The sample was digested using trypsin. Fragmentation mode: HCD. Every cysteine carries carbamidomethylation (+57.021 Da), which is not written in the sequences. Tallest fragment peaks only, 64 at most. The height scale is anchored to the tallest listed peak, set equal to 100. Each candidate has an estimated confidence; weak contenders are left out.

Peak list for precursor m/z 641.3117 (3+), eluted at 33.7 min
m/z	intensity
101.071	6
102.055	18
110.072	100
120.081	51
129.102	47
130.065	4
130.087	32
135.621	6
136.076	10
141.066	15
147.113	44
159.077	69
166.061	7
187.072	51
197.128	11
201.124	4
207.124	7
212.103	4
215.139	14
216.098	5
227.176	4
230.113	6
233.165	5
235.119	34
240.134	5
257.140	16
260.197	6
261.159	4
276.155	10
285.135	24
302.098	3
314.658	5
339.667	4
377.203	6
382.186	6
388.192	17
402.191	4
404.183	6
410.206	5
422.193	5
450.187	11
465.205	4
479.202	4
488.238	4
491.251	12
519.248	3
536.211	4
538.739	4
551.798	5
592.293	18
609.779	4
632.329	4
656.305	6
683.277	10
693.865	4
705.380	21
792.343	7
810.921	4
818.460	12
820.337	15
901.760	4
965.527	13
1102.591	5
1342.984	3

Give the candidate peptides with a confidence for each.
DADPHFHHFLLSQTEK, probability 99%

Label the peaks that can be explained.
imm Q at 101.071, imm E at 102.055, imm H at 110.072, imm F at 120.081, y1-H2O at 129.102, y1-NH3 at 130.087, y1 at 147.113, a2 at 159.077, b2 at 187.072, internal LS at 201.124, internal PH-CO at 207.124, internal QT-H2O at 212.103, internal SQ at 216.098, internal LL at 227.176, internal QT at 230.113, internal FL-CO at 233.165, internal PH at 235.119, internal HF-CO at 257.140, internal FL at 261.159, y2 at 276.155, internal HF at 285.135, b3 at 302.098, y3 at 377.203, internal PHF at 382.186, internal HFH at 422.193, b8²⁺ at 479.202, y4-NH3 at 488.238, internal PHFH at 519.248, b5 at 536.211, y9²⁺ at 551.798, y5 at 592.293, internal PHFHH at 656.305, b6 at 683.277, y11²⁺ at 693.865, y6 at 705.380, a7 at 792.343, y13²⁺ at 810.921, y7 at 818.460, b7 at 820.337, y8 at 965.527, y9 at 1102.591

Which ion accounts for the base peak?
Identity of m/z 110.072: imm H - the immonium ion of histidine.

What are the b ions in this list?
b2, b3, b5, b6, b7 and b8.

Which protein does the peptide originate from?
Cytokine-like nuclear factor N-PAC (Glyr1, Q922P9), residues 211 to 226.